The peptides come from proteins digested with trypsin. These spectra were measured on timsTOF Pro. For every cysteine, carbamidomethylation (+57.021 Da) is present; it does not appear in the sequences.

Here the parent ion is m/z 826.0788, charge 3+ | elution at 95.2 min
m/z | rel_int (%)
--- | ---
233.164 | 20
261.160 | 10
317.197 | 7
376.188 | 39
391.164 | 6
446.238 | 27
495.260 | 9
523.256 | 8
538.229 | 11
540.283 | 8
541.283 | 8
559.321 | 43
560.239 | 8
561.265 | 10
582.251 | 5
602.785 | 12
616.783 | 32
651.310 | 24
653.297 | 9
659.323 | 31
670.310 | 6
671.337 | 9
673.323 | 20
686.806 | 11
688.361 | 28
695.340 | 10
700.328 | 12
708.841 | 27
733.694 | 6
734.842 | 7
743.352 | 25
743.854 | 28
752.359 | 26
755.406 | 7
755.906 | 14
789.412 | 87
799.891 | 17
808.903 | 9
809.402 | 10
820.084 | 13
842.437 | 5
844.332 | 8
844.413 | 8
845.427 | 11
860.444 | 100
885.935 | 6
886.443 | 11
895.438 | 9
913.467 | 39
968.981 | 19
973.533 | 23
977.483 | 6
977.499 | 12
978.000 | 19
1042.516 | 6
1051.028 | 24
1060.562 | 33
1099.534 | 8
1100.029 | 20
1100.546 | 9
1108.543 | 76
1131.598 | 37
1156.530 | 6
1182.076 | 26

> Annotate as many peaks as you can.
y_3 317.197, y_4 446.238, y_5 559.321, y_6 688.361, y_7 789.412, y_8 860.444, y_9 973.533, y_10 1060.562, y_11 1131.598, y_14(2+) 755.406, y_17(2+) 913.467, y_18(2+) 977.499, y_19(2+) 1051.028, y_20(2+) 1108.543, y_21(2+) 1182.076, b_2 261.160, b_3 376.188, b_4 523.256, b_5 651.310, b_10(2+) 616.783, b_11(2+) 673.323, b_12(2+) 708.841, b_13(2+) 752.359, b_14(2+) 808.903, b_15(2+) 844.413, y_6-NH3 671.337, y_8-H2O 842.437, y_18-NH3(2+) 968.981, y_19-NH3(2+) 1042.516, y_20-H2O(2+) 1099.534, y_20-NH3(2+) 1100.029, b_12-NH3(2+) 700.328, b_13-H2O(2+) 743.352, b_13-NH3(2+) 743.854, b_14-H2O(2+) 799.891, b_16-H2O(2+) 885.935, a_2 233.164, a_4 495.260, precursor-H2O(3+) 820.084, internal-DFQ 391.164, internal-FDFQ 538.229, b_14(2+) iso1 809.402, b_16-H2O(2+) iso1 886.443, y_18(2+) iso1 978.000

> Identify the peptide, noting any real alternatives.
IFDFQGMQHQIASLATEIEAAR
Confidence: 0.99
Next best: none

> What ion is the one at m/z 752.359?
m/z: 752.359 | Ion: b_13(2+) | Description: the first 13 residues (IFDFQGMQHQIAS), charge 2+

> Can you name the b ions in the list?
b2, b3, b4, b5, b10, b11, b12, b13, b14 and b15.